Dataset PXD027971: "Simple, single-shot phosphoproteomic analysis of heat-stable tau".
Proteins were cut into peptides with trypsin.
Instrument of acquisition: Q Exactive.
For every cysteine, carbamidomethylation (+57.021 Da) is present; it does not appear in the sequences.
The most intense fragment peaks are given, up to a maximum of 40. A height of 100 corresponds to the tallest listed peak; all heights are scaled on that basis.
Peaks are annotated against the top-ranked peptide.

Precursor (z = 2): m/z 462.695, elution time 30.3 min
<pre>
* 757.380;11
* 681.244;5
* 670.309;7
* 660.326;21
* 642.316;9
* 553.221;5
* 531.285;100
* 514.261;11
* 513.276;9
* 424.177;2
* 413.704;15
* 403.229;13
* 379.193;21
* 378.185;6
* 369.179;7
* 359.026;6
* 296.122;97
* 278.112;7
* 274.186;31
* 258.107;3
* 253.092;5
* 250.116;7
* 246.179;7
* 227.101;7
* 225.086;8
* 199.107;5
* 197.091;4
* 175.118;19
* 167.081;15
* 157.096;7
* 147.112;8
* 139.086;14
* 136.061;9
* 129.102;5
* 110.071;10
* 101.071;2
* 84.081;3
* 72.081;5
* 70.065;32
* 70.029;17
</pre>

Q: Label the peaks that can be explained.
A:
* 70.065 = Imm-P
* 72.081 = Imm-V
* 101.071 = Imm-Q
* 167.081 = b(2)-H3PO4
* 175.118 = y(1)
* 199.107 = PE-CO internal
* 227.101 = PE internal
* 258.107 = EQ internal
* 274.186 = y(2)
* 296.122 = b(3)-H3PO4
* 379.193 = y(6)++
* 403.229 = y(3)
* 413.704 = precursor-H3PO4++
* 424.177 = b(4)-H3PO4
* 513.276 = y(4)-H2O
* 514.261 = y(4)-NH3
* 531.285 = y(4)
* 553.221 = b(5)-H3PO4
* 642.316 = y(5)-H2O
* 660.326 = y(5)
* 757.380 = y(6)

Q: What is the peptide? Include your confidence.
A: S(+79.97)PEQEVR (firm)

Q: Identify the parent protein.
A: Microtubule-associated protein 1A (Map1a, P34926, Rattus norvegicus), residues 1643 to 1649 (shared; other genes: 1).